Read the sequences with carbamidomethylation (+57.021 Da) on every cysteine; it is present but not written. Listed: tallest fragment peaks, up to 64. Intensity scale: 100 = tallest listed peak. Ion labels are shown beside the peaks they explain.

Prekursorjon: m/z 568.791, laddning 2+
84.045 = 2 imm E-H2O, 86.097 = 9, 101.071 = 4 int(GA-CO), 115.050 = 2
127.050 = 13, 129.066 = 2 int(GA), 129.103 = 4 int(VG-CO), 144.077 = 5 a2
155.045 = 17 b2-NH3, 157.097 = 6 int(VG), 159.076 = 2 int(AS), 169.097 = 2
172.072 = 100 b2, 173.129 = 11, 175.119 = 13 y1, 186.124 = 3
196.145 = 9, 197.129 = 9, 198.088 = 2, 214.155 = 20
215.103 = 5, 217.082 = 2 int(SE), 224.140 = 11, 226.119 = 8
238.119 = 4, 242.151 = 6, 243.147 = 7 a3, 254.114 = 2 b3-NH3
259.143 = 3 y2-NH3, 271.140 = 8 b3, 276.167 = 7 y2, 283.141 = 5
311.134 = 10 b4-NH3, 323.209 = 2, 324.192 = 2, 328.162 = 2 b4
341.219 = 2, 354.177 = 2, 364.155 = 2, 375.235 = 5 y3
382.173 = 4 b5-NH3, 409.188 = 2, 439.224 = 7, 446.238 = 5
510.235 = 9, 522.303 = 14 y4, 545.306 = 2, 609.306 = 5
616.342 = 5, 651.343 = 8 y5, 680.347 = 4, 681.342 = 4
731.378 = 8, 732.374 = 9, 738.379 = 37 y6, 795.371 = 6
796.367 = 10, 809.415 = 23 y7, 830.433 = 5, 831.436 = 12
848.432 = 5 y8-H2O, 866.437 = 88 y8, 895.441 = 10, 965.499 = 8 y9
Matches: {"GNVGASEFVTR": 0.99}
Theoretical neutral mass: 1135.5622 Da | Intensity explained: 63% | Bond coverage: 9 of 10 | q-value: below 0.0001 | Precursor neutral mass: 1135.567 Da
Probable second peptide in the scan: QLVDAVTSM(ox)R (2+), giving 242.15 -> b2 | 341.22 -> b3 | 409.19 -> y3 | 510.24 -> y4 | 609.31 -> y5 | 795.37 -> y7

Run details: Species of origin: Microbacterium sp. The sample: strain: HG3. The proteins had been digested by trypsin. The measurements were made on Q Exactive HF.